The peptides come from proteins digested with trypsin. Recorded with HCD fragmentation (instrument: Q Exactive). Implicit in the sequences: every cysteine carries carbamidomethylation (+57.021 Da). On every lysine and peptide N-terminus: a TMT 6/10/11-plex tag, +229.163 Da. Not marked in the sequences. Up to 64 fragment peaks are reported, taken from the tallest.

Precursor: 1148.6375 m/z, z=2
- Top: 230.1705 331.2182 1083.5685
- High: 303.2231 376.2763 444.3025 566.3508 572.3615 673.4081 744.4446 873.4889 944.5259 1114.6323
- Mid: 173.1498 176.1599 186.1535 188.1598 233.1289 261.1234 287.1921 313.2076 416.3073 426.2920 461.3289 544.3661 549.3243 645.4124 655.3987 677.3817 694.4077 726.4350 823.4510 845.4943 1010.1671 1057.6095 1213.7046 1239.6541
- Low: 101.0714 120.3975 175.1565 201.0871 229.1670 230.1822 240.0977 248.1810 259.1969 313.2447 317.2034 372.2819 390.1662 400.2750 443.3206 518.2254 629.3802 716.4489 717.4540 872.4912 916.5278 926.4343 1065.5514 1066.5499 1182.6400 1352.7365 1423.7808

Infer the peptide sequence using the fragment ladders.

A neutral mass of 2295.260 Da follows from the precursor at m/z 1148.6375 with charge 2+.

y ions, from the C-terminus, starting at water plus a proton (19.018):
y1 376.2763: +357.2585 = K(+229.16)
y2 566.3508: +190.0745 = W(+3.99)
y3 694.4077: +128.0569 = Q
y4 823.4510: +129.0433 = E
y6 1083.5685: +260.1175 = tentatively L/I + M(+15.99), or P + Y, order unknown
y7 1182.6400: +99.0715 = V
y8 1239.6541: +57.0141 = G
y9 1352.7365: +113.0824 = L/I
y10 1423.7808: +71.0443 = A
What remains between the final y ion and the whole peptide (MH+)? 872.49 = a gap (residues unknown)

b series (read from the N-terminus; start 1.007, a proton):
b1 331.2182: +330.2109 = T with the terminal +229.16
b2 444.3025: +113.0843 = L/I
b3 572.3615: +128.0590 = Q
b4 673.4081: +101.0466 = T
b5 744.4446: +71.0365 = A
b6 873.4889: +129.0443 = E
b7 944.5259: +71.0370 = A
b8 1057.6095: +113.0836 = L/I
b9 1114.6323: +57.0228 = G
b10 1213.7046: +99.0723 = V

The steps fix TLQTAEALGV[260.1175 Da]EQW(kyn)K, where a mass stands for residues that they leave open. Each L may be isoleucine.

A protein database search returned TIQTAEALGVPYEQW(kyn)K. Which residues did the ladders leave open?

Gap 260.1175 -> PY (260.116)
Total: 2295.252 Da calculated, 2295.260 Da from the precursor.

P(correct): 90%
Fragment matches:
immonium Q	101.0714
internal AE	201.0871
whole tag	230.1705
internal PY-CO	233.1289
internal PY	261.1234
a1	303.2231
b1	331.2182
y1	376.2763
internal PYE	390.1662
a2	416.3073
b2-H2O	426.2920
b2	444.3025
internal PYEQ	518.2254
a3	544.3661
y2-NH3	549.3243
y2	566.3508
b3	572.3615
a4	645.4124
b4-H2O	655.3987
b4	673.4081
y3-NH3	677.3817
y3	694.4077
a5	716.4489
b5-H2O	726.4350
b5	744.4446
y4	823.4510
a6	845.4943
b6	873.4889
a7	916.5278
b7	944.5259
b8	1057.6095
y6-H2O	1065.5514
y6-NH3	1066.5499
y6	1083.5685
b9	1114.6323
y7	1182.6400
b10	1213.7046
y8	1239.6541
y9	1352.7365
y10	1423.7808